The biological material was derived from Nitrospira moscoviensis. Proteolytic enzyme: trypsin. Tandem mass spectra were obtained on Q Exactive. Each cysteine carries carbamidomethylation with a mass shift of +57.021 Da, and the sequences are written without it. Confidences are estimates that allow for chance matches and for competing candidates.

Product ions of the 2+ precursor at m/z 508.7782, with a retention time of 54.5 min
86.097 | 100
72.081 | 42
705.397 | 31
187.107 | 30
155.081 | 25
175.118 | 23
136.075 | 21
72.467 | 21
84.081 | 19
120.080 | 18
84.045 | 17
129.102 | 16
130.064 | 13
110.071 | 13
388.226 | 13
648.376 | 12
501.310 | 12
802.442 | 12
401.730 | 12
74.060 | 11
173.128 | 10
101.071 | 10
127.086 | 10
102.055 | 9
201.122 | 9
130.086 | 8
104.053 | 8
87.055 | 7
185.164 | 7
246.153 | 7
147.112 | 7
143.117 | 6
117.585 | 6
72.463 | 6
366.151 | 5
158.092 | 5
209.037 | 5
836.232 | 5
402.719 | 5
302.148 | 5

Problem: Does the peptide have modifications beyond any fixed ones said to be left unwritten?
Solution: Modifications to report: none.

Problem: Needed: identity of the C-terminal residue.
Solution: R, arginine.

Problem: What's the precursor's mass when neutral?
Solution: Using (m/z − 1.00728) × 2, the mass is 1015.542 Da.

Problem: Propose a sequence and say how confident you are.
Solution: DVPGFIVNR (prob. 99%)

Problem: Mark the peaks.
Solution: 175.118 y1, 388.226 y3, 501.310 y4, 648.376 y5, 705.397 y6, 802.442 y7, 401.730 y7++, 158.092 y1-NH3, 187.107 a2, 127.086 internal PG-CO, 155.081 internal PG, 302.148 internal PGF, 72.081 immonium V, 86.097 immonium L/I, 87.055 immonium N, 120.080 immonium F

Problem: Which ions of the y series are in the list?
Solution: y1, y3, y4, y5, y6 and y7.